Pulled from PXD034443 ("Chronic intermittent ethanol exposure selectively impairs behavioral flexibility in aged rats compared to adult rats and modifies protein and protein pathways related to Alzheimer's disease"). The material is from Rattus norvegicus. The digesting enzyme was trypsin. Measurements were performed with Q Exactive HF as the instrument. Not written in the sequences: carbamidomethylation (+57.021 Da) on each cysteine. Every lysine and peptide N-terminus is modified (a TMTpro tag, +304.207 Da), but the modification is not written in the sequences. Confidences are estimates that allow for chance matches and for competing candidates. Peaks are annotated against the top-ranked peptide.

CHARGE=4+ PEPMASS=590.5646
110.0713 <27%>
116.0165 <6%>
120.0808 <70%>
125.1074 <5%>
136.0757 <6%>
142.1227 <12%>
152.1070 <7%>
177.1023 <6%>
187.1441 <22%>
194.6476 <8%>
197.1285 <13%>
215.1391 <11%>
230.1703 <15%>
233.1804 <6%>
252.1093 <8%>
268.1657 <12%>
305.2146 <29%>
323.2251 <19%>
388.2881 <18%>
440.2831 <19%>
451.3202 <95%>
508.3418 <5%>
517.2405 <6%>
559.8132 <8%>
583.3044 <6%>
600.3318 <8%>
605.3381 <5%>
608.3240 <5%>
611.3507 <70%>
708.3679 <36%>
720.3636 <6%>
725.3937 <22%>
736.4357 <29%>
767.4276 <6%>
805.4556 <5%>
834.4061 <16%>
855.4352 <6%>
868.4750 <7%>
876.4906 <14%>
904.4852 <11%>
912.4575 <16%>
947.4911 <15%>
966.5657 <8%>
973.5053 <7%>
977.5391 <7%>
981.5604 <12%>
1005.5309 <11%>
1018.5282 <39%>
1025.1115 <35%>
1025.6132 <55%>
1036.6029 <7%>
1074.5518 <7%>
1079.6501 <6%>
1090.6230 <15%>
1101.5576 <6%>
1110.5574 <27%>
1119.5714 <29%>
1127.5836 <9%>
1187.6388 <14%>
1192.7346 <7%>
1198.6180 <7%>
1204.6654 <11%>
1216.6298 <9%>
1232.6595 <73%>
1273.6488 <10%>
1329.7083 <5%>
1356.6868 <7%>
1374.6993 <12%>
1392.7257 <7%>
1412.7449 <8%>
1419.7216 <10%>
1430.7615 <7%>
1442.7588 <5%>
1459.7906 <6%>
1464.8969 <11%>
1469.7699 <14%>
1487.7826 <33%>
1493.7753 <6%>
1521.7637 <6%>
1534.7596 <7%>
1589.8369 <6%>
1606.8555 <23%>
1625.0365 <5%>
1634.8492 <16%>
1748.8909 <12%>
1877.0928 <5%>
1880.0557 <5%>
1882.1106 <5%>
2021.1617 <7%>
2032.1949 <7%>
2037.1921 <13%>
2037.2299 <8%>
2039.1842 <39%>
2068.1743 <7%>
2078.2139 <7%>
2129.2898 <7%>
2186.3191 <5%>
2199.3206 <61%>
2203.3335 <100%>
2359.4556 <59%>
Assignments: y1 = 451.32, y2 = 611.35, y3 = 725.39, y7 = 1127.58, b6 = 981.56, b7 2+ = 559.81, b8 = 1232.66, b9 = 1329.71, b10 = 1430.76, b11 = 1487.78, b12 = 1634.85, b13 = 1748.89, y3-NH3 = 708.37, y4-NH3 = 855.44, y5-NH3 = 912.46, y7-NH3 = 1110.56, b8-NH3 2+ = 608.32, b10-H2O = 1412.74, b11-H2O = 1469.77, a8 = 1204.67, a11 = 1459.79, a12 = 1606.86, internal PTGFN = 517.24, immonium H = 110.07, immonium F = 120.08, immonium Y = 136.08, tag ion = 305.21
Match: LTALDYHNPTGFNCK, 99%
Mods: only the fixed ones; Mass error: +0.2 ppm; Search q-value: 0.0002; Measured neutral mass: 2358.229 Da; Order not shown by the fragments: L1-Y6